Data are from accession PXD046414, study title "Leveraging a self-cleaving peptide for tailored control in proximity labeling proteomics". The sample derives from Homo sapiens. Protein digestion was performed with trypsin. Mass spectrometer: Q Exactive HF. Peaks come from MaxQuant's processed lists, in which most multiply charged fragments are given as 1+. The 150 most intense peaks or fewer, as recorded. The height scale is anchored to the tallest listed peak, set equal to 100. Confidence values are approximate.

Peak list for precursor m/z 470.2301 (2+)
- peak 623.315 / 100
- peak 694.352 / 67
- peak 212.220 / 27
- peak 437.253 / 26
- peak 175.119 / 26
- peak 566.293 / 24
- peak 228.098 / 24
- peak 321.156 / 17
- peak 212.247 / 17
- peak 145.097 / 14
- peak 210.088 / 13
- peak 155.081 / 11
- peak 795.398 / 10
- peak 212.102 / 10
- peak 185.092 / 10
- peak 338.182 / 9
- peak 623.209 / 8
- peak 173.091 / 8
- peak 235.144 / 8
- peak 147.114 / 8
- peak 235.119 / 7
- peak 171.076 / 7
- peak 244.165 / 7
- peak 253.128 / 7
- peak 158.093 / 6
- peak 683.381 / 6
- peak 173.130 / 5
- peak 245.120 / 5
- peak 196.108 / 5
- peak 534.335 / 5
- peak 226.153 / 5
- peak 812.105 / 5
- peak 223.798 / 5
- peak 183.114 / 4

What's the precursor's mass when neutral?
938.446 Da, calculated as (m/z − 1.00728) × 2.

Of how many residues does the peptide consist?
Its length is 9 residues.

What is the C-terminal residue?
Arginine, written R.

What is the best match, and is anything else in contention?
GSTAGEVYR
ID confidence: 99%

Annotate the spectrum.
145.097 = TA-CO internal, 155.081 = TA-H2O internal, 158.093 = y1-NH3, 173.091 = TA internal, 175.119 = y1, 228.098 = b3-H2O, 321.156 = y2-NH3, 338.182 = y2, 437.253 = y3, 566.293 = y4, 623.315 = y5, 694.352 = y6, 795.398 = y7

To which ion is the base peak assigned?
mz=623.315; ion=y5; description=the last 5 residues (GEVYR), charge 1+

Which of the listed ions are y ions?
y1, y2, y3, y4, y5, y6 and y7.

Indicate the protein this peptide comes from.
Nuclear receptor corepressor 1 (NCOR1, O75376), residues 1553 to 1561.

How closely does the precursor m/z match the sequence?
The error is -0.1 ppm, given a calculated m/z of 470.2302.